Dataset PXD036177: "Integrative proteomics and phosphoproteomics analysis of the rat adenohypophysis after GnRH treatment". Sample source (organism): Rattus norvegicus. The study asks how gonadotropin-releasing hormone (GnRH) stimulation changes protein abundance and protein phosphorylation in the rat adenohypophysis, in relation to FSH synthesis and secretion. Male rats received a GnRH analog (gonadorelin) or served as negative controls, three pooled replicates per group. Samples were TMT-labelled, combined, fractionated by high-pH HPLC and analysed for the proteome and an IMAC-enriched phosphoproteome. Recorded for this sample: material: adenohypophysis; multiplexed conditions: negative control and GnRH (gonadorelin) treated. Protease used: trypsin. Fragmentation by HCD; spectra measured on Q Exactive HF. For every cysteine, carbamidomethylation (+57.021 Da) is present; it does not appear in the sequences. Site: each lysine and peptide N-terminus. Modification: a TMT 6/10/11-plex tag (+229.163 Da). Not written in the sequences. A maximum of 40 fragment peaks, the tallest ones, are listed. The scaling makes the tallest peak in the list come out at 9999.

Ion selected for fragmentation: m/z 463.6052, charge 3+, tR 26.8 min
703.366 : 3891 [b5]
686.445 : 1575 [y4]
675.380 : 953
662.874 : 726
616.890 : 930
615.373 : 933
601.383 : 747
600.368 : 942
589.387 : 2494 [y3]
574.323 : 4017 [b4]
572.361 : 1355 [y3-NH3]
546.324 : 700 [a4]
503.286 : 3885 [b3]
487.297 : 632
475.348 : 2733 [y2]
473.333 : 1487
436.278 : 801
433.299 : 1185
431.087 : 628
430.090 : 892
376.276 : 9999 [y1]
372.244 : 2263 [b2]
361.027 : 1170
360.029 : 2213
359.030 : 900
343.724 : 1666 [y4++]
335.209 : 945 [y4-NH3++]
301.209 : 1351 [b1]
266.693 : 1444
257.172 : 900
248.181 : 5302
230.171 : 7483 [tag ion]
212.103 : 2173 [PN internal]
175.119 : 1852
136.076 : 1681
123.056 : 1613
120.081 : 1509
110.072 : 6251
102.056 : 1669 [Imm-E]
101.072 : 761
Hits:
#1 AAMAEPNVK - 99%
Mods: only the fixed ones | Elemental formula: C55[13C]8H107N13[15N]2O17S | Precursor mass error: +2.8 ppm | Share of listed intensity explained: 57% | Bonds covered: 8 of 8 | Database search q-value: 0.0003 | Taxon: Rattus norvegicus